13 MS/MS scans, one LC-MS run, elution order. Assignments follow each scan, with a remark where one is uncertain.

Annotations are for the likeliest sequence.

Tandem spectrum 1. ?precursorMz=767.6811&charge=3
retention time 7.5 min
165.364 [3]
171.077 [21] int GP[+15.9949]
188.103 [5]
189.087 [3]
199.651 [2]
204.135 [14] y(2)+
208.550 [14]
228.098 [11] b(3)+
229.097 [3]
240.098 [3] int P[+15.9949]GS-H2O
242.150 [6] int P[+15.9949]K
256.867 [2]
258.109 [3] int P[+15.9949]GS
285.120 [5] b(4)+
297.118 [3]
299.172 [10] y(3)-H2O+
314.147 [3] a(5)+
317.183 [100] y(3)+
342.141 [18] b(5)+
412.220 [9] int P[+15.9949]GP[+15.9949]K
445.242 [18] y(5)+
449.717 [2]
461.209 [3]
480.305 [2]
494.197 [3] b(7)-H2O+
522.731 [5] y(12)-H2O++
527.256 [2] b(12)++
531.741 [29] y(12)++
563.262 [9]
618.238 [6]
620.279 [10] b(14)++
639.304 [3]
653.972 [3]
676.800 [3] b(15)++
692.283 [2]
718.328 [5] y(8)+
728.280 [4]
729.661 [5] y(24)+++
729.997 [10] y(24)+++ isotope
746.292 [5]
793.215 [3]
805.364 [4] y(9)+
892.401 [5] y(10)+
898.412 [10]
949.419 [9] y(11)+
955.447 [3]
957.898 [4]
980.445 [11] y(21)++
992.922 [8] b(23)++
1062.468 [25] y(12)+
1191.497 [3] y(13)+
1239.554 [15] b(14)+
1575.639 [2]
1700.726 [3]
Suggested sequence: GGP[+15.9949]GGP[+15.9949]GP[+15.9949]KGDKGEP[+15.9949]GSSGTDGAP[+15.9949]GK
Match probability: 70%

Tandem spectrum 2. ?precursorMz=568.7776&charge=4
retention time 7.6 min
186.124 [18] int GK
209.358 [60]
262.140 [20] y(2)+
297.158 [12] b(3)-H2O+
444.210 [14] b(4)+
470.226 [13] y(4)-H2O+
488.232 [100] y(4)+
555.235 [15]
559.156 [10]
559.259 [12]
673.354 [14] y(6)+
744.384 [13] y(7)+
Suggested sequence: EGKEEKPDKDGQDAAGKPEDK via the M+1 peak
Match probability: 90%
Calculated monoisotopic mass: 2270.0662 Da
Cleavages seen: 5 of 20

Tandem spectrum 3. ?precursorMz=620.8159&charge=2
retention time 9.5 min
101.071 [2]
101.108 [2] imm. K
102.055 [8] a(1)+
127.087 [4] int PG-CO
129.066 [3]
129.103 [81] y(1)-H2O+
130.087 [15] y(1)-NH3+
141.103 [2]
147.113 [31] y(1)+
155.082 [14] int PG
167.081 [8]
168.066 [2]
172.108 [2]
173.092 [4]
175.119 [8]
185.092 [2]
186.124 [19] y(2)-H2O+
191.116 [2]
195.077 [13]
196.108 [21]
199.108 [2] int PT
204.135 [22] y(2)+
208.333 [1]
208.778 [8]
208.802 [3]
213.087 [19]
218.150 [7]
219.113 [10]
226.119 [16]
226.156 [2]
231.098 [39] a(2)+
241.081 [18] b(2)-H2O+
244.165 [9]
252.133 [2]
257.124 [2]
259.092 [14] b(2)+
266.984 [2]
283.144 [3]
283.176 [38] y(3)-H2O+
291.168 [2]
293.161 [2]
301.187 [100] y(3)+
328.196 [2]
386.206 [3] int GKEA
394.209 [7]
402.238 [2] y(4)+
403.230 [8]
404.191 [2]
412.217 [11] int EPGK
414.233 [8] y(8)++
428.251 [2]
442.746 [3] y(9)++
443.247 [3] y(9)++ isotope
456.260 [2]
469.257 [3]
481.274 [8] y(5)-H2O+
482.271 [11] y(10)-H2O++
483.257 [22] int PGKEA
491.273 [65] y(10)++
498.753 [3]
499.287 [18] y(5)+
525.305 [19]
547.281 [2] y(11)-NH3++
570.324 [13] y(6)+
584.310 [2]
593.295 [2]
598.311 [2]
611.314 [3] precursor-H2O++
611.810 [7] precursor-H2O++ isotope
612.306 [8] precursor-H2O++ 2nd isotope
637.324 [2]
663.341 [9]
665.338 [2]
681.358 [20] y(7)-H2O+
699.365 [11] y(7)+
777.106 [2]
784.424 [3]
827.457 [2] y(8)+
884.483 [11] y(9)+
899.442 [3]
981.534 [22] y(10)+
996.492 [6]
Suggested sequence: EEPGKEAPTPGK via the M+1 peak
Match probability: 99%
Calculated monoisotopic mass: 1238.6143 Da
Cleavages seen: 10 of 11

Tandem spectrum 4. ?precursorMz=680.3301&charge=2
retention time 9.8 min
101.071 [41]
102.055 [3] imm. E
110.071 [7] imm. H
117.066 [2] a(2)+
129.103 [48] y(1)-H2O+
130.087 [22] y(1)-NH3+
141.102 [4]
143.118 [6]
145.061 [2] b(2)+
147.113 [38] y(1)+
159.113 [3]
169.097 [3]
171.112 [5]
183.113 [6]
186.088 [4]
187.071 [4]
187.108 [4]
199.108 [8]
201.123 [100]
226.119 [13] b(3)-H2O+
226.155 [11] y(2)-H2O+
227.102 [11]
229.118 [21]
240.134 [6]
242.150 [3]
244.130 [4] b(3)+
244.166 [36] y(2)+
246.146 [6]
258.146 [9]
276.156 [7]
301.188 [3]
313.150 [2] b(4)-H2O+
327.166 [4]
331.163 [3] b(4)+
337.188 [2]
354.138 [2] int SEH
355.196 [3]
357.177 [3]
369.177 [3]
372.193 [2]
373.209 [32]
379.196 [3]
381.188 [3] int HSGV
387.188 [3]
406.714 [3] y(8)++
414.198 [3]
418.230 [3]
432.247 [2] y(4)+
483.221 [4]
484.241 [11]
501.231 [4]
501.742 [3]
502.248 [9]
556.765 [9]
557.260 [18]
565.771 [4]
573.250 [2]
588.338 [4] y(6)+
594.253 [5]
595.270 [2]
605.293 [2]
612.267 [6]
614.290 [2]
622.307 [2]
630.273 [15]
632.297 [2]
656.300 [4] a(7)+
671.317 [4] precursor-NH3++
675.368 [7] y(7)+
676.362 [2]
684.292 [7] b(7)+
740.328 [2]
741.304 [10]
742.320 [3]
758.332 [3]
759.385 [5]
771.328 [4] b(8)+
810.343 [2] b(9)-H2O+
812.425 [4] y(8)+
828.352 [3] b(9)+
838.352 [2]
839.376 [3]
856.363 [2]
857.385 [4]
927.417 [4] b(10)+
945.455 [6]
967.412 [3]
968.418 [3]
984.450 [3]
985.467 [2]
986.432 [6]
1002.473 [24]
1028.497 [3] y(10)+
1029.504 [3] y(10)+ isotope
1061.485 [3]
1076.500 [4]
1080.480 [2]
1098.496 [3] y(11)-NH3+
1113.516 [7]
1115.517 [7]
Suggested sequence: GSVSSEHSGVSTPK via the M+1 peak
Match probability: 98%
Calculated monoisotopic mass: 1357.6474 Da
Cleavages seen: 10 of 13
Likely interfering peptide: DLQGGEKEEPEK (2+, m/z 679.83): b(2)+ 229.118, y(2)+ 276.156, b(3)+ 357.177, y(3)+ 373.209, b(4)+ 414.198, y(4)+ 502.248, y(6)+ 759.385, y(8)+ 945.455, y(9)+ 1002.473

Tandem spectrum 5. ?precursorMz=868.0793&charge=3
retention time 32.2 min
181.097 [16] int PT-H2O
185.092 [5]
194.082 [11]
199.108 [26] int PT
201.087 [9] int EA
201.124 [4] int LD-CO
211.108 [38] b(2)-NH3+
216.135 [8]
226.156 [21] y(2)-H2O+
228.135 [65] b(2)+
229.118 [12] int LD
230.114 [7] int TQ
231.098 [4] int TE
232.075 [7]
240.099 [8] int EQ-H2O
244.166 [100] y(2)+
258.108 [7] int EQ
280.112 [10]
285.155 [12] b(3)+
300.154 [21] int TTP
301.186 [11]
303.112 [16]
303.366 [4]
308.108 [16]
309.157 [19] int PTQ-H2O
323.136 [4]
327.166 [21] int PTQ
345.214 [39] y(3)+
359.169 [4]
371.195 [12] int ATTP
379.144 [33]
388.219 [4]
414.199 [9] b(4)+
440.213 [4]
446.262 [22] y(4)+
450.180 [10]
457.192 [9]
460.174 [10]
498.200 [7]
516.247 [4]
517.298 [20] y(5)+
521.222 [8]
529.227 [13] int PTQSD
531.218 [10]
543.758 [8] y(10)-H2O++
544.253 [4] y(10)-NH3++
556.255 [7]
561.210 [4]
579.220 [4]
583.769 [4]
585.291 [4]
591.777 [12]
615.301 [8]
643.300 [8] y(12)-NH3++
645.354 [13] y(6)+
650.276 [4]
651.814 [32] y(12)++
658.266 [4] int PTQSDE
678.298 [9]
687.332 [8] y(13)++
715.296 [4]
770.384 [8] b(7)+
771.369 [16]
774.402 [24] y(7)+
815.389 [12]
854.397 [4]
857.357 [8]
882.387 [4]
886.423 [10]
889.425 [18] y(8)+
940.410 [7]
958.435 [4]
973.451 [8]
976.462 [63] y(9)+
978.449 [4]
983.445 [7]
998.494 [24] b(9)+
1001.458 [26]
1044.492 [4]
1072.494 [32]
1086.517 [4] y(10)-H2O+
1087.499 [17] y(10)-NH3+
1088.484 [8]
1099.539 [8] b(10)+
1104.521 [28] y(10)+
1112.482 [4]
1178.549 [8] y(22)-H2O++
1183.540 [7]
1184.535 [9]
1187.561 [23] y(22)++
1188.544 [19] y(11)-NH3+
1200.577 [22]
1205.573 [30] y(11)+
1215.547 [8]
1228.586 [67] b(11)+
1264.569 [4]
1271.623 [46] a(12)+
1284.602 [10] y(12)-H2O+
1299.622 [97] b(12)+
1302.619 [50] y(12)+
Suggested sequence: VQGEAERLDTEAPTQSDEQATTPK via the M+1 peak
Match probability: 99%
Calculated monoisotopic mass: 2600.2202 Da
Cleavages seen: 18 of 23

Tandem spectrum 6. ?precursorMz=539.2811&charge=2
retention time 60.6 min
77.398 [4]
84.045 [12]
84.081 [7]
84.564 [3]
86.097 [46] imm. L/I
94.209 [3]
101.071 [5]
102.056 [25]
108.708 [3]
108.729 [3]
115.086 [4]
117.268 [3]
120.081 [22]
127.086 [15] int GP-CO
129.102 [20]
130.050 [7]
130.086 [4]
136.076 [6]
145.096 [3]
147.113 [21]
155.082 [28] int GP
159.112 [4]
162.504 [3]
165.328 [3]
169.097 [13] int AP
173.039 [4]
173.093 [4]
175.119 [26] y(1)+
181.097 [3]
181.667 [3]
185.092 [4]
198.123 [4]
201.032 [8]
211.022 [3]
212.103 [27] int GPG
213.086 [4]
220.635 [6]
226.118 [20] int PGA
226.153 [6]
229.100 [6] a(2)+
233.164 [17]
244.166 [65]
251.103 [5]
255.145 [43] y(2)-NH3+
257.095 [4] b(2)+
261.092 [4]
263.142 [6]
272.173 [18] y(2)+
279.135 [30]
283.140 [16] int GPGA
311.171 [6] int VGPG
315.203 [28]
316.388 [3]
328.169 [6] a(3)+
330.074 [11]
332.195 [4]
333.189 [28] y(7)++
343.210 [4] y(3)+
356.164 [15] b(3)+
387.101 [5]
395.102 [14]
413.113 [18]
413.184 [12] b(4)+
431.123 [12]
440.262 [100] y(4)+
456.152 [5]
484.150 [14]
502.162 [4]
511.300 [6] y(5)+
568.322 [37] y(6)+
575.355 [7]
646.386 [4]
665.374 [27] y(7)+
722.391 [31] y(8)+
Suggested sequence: C[+39.9949]LVGPGAPAPR
Match probability: 75%

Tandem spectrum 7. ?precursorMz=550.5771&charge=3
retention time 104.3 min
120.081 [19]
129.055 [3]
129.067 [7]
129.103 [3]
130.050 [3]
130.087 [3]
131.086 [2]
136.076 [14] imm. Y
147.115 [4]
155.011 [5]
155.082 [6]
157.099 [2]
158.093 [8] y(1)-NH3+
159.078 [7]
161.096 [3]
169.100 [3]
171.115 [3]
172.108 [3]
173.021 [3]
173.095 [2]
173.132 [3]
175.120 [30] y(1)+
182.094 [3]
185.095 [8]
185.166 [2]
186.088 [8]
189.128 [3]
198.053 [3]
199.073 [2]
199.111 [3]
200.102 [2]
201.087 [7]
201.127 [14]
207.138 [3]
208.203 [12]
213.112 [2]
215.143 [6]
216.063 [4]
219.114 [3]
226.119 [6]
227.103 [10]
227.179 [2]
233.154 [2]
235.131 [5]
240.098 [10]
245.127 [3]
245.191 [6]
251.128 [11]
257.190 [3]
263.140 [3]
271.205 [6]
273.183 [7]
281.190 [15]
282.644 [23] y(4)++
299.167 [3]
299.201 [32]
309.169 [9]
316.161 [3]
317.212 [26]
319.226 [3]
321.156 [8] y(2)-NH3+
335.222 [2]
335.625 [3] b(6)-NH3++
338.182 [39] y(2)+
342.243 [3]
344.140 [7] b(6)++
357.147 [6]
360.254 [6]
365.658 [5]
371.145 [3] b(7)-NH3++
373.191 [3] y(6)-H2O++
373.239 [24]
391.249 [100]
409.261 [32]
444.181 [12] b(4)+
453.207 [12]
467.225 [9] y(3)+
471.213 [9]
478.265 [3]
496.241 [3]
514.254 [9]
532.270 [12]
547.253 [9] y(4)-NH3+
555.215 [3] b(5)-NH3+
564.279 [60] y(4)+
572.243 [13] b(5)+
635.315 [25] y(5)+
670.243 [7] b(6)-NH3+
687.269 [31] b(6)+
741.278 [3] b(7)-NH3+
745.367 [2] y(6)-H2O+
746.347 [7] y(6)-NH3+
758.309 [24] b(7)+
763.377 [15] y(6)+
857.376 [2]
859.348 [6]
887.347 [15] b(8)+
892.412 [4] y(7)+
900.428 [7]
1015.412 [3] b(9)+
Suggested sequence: N[+0.9840]GRDQDAEQAPEYR
Match probability: 80%
Runners-up: NGRDQ[+0.9840]DAEQAPEYR 5%

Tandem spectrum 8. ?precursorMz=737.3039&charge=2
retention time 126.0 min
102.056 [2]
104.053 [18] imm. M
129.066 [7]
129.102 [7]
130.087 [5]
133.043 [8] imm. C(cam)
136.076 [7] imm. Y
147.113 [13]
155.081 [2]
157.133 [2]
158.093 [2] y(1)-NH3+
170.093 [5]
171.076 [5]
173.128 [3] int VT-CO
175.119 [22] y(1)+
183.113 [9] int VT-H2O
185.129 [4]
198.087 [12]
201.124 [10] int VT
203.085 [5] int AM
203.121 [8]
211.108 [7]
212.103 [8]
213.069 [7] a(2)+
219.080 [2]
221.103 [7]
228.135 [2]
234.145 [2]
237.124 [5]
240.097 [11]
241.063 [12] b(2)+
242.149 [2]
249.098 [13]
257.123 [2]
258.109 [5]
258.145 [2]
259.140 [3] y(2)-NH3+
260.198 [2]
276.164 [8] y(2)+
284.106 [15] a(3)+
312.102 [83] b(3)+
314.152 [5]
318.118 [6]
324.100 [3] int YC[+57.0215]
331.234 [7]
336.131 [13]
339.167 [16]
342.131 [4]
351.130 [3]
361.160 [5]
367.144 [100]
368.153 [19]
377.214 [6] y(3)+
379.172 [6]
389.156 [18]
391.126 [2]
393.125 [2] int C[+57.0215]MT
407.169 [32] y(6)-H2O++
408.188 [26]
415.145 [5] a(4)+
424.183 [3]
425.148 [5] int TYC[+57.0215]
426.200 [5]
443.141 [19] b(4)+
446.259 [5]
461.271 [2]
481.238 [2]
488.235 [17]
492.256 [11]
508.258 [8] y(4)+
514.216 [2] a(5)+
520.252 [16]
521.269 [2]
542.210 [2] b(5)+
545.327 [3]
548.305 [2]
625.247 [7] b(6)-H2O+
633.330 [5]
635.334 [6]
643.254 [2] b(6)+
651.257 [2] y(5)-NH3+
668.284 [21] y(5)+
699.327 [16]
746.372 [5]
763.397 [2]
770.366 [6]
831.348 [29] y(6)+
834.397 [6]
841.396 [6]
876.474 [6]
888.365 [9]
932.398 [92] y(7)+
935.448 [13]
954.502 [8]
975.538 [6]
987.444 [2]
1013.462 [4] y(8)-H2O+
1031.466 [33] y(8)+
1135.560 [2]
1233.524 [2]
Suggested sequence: C[+39.9949]PAMVTYC[+57.0215]MTTR
Match probability: 75%

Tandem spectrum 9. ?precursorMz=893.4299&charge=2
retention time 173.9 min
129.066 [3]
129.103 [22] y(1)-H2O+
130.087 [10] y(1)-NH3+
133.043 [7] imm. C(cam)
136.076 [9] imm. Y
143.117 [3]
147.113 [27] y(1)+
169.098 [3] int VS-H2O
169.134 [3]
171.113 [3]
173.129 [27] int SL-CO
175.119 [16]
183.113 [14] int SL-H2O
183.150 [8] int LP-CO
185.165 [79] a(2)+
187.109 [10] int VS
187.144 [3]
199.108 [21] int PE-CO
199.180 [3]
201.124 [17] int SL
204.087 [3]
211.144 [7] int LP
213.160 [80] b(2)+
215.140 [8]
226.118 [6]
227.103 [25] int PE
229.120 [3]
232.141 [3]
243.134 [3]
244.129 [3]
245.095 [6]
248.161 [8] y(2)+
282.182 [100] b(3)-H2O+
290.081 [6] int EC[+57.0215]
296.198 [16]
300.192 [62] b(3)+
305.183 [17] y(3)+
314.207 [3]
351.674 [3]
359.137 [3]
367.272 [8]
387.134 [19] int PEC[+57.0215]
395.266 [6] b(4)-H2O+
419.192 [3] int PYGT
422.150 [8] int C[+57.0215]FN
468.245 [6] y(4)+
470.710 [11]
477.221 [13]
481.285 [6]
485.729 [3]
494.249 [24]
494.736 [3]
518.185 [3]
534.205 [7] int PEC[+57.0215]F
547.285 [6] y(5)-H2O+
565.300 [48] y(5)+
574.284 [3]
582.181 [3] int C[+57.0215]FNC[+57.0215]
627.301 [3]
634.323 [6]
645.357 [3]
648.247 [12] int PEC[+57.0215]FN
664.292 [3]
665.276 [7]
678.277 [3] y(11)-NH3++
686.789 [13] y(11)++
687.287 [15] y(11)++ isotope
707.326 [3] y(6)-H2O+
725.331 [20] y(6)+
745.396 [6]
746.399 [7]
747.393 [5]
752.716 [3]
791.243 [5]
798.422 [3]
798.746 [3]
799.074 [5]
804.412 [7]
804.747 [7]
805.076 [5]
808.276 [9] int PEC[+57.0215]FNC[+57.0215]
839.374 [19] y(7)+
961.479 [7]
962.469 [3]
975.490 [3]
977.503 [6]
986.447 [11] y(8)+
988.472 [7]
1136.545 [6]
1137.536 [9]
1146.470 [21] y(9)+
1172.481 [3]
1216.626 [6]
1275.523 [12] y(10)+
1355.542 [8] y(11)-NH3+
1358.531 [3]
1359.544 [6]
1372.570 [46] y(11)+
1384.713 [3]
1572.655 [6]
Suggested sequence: IVSLPEC[+57.0215]FNC[+57.0215]PYGTK via the M+1 peak
Match probability: 99%
Calculated monoisotopic mass: 1783.8273 Da
Cleavages seen: 13 of 14

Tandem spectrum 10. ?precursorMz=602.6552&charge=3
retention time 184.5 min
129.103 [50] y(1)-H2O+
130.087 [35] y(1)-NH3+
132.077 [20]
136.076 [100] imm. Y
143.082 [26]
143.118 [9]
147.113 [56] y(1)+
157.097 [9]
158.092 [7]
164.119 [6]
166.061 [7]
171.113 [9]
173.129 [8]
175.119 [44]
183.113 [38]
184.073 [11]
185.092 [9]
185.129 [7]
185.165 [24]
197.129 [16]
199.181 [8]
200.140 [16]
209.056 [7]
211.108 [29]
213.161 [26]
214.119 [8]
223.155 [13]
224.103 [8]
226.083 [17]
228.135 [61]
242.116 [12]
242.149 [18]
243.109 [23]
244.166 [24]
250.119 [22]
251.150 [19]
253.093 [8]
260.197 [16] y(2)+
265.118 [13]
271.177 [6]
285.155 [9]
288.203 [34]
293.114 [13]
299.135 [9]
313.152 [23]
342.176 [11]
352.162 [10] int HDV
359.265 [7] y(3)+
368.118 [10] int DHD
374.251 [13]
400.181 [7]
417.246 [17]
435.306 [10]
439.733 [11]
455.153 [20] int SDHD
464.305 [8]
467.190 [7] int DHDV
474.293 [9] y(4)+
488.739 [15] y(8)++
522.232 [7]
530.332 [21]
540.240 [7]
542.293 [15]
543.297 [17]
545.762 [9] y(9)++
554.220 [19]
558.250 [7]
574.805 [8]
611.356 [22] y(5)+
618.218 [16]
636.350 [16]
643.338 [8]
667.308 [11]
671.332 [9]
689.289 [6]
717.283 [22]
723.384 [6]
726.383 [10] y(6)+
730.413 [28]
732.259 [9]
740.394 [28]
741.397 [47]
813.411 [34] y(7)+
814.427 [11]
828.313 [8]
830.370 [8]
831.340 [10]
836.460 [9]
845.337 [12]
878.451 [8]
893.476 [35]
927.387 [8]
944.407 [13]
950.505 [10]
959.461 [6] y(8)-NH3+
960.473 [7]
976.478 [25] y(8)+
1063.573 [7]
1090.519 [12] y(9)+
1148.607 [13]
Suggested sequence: VFEPKLNYSDHDVIK via the M+2 peak
Match probability: 99%
Calculated monoisotopic mass: 1802.9203 Da
Cleavages seen: 9 of 14
Likely interfering peptide: AAVPSGASTGIYEALELR (3+, m/z 602.32): b(2)+ 143.082, y(1)+ 175.119, b(3)+ 242.149, y(2)+ 288.203, y(3)+ 417.246, y(4)+ 530.332, y(6)+ 730.413, y(7)+ 893.476

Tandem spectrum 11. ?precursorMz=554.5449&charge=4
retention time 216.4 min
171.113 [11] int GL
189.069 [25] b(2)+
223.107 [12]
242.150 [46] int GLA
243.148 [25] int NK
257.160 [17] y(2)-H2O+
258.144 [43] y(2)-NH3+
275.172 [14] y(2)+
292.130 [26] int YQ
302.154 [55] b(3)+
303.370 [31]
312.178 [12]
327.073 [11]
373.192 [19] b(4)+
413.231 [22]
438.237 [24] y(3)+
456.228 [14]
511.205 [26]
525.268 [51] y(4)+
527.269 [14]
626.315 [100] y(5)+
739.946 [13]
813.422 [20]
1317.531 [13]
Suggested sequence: MGLALTAINKFEEAVTSYQK via the M+1 peak
Match probability: 85%
Runners-up: MGLALTAIN[+0.9840]KFEEAVTSYQK 5%
Calculated monoisotopic mass: 2213.1402 Da
Cleavages seen: 7 of 19

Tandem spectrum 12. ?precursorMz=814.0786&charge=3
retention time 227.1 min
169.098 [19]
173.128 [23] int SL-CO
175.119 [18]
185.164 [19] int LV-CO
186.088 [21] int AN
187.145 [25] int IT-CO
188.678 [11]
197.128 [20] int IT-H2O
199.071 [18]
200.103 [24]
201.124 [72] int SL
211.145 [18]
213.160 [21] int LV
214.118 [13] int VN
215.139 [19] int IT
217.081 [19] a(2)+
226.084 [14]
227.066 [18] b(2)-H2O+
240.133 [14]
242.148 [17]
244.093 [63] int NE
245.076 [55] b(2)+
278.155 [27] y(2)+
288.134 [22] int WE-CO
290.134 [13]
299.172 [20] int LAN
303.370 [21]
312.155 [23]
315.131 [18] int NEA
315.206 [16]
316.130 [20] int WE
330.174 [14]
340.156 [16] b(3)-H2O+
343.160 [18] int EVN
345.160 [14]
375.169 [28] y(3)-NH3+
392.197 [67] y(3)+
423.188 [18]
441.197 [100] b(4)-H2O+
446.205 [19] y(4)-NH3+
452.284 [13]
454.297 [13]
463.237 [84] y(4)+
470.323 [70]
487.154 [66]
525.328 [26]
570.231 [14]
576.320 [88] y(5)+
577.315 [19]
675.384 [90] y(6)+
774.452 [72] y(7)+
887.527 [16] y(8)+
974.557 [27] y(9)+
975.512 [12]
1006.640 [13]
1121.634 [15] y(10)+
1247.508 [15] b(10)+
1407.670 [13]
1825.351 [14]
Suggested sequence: EDITMWEVNEAFSLVVLANMK via the M+1 peak
Match probability: 95%
Runners-up: EDITMWEVN[+0.9840]EAFSLVVLANMK 5%
Calculated monoisotopic mass: 2438.1862 Da
Cleavages seen: 11 of 20

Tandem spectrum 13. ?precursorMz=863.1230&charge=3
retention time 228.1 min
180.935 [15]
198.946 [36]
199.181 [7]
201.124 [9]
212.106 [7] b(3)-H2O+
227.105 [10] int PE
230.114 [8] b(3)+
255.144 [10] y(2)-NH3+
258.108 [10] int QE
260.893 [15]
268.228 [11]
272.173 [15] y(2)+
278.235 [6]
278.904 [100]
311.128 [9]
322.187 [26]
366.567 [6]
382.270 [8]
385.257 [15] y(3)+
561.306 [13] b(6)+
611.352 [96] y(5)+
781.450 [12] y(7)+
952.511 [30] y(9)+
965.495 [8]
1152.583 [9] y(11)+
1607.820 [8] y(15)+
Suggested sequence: TGAFALLYAAVQEVEAGNGIPELPR via the M+1 peak
Match probability: 80%
Runners-up: TGAFALLYAAVQ[+0.9840]EVEAGNGIPELPR 10%

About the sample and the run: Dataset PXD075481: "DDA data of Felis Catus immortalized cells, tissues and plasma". The biological source of the sample is Felis catus. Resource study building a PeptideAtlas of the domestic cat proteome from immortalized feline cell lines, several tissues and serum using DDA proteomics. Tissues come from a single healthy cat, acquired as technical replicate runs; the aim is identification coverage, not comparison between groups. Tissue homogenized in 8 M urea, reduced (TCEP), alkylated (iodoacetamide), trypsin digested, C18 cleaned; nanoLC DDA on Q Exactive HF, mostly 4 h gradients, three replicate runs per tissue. Sample details: material: brain tissue; health: healthy. Digestion of the proteins employed trypsin. The mass spectrometer used was Q Exactive HF, with HCD as the fragmentation method.